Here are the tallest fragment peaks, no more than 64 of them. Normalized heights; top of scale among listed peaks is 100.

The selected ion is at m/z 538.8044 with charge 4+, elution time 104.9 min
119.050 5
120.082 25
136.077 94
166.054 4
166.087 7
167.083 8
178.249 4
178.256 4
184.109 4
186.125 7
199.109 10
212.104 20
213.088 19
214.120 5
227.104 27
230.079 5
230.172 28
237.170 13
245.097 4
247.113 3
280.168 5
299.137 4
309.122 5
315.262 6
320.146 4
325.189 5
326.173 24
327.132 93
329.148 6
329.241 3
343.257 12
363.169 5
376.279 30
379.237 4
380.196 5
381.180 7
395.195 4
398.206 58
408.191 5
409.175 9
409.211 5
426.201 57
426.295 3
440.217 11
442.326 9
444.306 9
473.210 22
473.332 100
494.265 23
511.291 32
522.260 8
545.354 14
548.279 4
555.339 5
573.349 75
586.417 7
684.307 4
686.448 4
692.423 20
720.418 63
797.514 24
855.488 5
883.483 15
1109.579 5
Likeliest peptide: [+229.1629]-ITEFYPEVM[+15.9949]PNLPK[+229.1629]
Confidence: firm
Could also be: n/a
Mods: a TMT 6/10/11-plex tag on the N-terminus, oxidation on M9 and a TMT 6/10/11-plex tag on K14 | Molecular formula: C95[13C]8H160N18[15N]2O27S | Theoretical neutral mass: 2151.1692 Da | Error: +9.0 ppm | Share of listed intensity explained: 61% | Backbone bonds with an ion: 10 of 13 | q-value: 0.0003 | Organism: Desulfitobacterium hafniense | Observed mass: 2151.188 Da | Peptide ends: one end was not made by the enzyme | Order not fixed by the main ion series: P6-E7, V8-M9, P10-N11
Marked peaks: imm F (120.082), imm Y (136.077), internal PN-CO (184.109), internal PE-CO (199.109), internal PN (212.104), internal PE (227.104), whole tag (230.172), y2^2 (237.170), internal M[+15.9949]P (245.097), internal VM[+15.9949] (247.113), a1 (315.262), internal PNL (325.189), internal PEV (326.173), b1 (343.257), y1 (376.279), b2-H2O (426.295), b2 (444.306), internal PEVM[+15.9949] (473.210), y2 (473.332), a3 (545.354), b3-H2O (555.339), b3 (573.349), y3 (586.417), internal PEVM[+15.9949]PN (684.307), a4 (692.423), b4 (720.418), y5 (797.514), a5 (855.488), b5 (883.483), b7 (1109.579)

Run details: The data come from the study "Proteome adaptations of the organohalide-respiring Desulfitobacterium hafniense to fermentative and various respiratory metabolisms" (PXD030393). Species: Desulfitobacterium hafniense DCB-2. Digestion: trypsin. The peptide ions were fragmented by HCD; the mass spectrometer was Orbitrap Fusion Lumos.